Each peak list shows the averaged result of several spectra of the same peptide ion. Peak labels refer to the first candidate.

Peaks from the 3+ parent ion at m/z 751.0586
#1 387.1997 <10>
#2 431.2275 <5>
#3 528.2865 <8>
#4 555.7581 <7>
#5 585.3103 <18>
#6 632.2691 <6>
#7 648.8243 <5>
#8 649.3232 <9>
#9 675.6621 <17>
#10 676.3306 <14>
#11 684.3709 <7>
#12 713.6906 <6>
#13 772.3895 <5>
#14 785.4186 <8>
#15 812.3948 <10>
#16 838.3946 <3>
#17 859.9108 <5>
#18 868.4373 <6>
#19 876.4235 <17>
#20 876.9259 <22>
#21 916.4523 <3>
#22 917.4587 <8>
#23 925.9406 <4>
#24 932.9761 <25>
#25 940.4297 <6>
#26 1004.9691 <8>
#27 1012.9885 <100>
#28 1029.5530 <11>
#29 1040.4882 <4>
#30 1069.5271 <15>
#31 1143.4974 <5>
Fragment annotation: 431.23 is y3+; 528.29 is y4+; 585.31 is y5+; 684.37 is y6+; 785.42 is y7+; 916.45 is y8+; 1029.55 is y9+; 876.42 is y15++; 932.98 is y16++; 1012.99 is y17++; 675.66 is y17+++; 1069.53 is y18++; 387.20 is b3+; 876.93 is y15++ isotope
Sequences that fit:
1) IIC[+57.0215]IEDLVHEIMTVGPHFK (very strong, 99%)
Mods: carbamidomethylation on C3
Molecular formula: C102H163N25O28S2
Monoisotopic mass: 2250.1541 Da
Order taken from the database: E5-E10, H17-K19

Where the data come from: The sample originates from Zea mays. Fragmentation mode: CID.